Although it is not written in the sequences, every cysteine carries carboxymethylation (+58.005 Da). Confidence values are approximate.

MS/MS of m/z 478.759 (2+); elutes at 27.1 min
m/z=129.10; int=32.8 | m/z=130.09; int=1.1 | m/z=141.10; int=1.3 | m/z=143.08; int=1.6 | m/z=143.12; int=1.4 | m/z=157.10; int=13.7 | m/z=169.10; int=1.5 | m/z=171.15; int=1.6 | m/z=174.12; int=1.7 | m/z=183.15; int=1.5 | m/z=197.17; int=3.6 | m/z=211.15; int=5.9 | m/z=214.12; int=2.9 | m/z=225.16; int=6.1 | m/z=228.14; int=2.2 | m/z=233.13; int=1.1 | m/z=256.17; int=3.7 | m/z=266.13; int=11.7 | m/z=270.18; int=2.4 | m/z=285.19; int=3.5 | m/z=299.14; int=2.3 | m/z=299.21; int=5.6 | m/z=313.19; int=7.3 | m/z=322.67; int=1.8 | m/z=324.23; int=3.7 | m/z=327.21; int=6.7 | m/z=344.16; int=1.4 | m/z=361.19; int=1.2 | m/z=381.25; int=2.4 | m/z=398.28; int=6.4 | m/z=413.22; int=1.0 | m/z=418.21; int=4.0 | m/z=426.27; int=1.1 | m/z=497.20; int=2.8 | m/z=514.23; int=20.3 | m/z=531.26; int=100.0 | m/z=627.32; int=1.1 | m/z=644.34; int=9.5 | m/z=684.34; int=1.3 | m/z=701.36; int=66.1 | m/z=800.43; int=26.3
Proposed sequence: GVVDYYLK (0.65) or other (0.35)
Marked peaks: 701.36 [y5], 800.43 [y6], 157.10 [b2], 256.17 [b3], 130.09 [y1-NH3], 684.34 [y5-NH3], 129.10 [a2]

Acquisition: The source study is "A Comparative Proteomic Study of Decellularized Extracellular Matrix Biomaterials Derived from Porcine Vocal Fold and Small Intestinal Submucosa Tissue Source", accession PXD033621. This one is from Sus scrofa. Recorded for this sample: material: vocal fold; treatment: decellularized. The digesting enzyme was trypsin. Instrument: Orbitrap Fusion.